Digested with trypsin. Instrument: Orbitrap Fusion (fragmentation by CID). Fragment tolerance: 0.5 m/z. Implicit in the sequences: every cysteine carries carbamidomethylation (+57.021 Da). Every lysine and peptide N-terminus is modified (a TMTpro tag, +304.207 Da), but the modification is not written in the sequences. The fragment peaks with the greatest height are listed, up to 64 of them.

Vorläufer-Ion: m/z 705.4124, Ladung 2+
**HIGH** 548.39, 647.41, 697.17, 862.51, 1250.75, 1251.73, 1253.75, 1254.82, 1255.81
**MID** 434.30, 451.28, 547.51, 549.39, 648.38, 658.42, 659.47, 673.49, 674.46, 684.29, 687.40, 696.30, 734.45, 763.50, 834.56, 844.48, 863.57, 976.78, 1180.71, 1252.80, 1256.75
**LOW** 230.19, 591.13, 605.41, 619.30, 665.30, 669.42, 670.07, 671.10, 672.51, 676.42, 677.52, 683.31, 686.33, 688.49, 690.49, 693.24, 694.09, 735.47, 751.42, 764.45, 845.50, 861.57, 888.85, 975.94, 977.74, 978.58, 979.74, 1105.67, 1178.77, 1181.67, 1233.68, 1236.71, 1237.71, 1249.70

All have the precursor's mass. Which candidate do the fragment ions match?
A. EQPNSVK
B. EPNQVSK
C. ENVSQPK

C, that is, ENVSQPK. Matching b and y ions: 5 for A, 3 for B and 9 for C.

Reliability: confident, 98%
What each peak is: 434.30: b1 | 451.28: y1 | 548.39: y2 | 549.39: y2 isotope | 647.41: b3 | 648.38: b3 isotope | 658.42: y3-H2O | 659.47: y3-NH3 | 676.42: y3 | 696.30: precursor-H2O++ | 734.45: b4 | 735.47: b4 isotope | 763.50: y4 | 764.45: y4 isotope | 844.48: b5-H2O | 862.51: y5 or b5 | 976.78: y6 | 977.74: y6 isotope